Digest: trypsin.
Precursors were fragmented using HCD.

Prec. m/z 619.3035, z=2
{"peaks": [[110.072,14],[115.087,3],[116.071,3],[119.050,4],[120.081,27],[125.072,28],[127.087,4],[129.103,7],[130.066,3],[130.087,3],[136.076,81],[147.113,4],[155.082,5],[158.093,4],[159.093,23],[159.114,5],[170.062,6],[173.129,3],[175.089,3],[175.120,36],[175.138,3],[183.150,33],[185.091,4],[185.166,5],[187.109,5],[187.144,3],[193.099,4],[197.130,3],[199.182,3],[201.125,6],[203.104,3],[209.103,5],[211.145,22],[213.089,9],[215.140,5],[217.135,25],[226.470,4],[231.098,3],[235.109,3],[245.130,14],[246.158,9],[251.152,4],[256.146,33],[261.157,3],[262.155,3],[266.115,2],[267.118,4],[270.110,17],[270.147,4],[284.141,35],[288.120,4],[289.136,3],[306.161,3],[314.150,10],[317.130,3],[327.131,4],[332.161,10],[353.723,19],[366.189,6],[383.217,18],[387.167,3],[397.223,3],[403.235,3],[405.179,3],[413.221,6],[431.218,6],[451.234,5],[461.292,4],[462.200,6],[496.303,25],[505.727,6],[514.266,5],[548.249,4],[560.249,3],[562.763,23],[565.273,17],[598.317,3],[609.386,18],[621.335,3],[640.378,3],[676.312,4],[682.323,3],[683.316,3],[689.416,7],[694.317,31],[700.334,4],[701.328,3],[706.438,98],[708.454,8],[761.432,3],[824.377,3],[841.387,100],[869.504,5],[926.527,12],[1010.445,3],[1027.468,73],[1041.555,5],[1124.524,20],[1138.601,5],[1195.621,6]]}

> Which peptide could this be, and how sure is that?
- IPWFENFER	very high

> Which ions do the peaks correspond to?
- 120.081: immonium F
- 158.093: y1-NH3
- 159.093: immonium W
- 175.120: y1
- 183.150: a2
- 211.145: b2
- 397.223: b3
- 451.234: y3
- 505.727: y7-NH3++
- 548.249: y4-NH3
- 560.249: internal-PWFE
- 562.763: y8++
- 565.273: y4
- 676.312: y5-H2O
- 694.317: y5
- 841.387: y6
- 1010.445: y7-NH3
- 1027.468: y7
- 1124.524: y8

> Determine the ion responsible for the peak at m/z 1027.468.
m/z 1027.468 is y7: the last 7 residues (WFENFER), charge 1+.

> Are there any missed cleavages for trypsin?
None.

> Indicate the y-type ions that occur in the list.
y1, y3, y4, y5, y6, y7 and y8.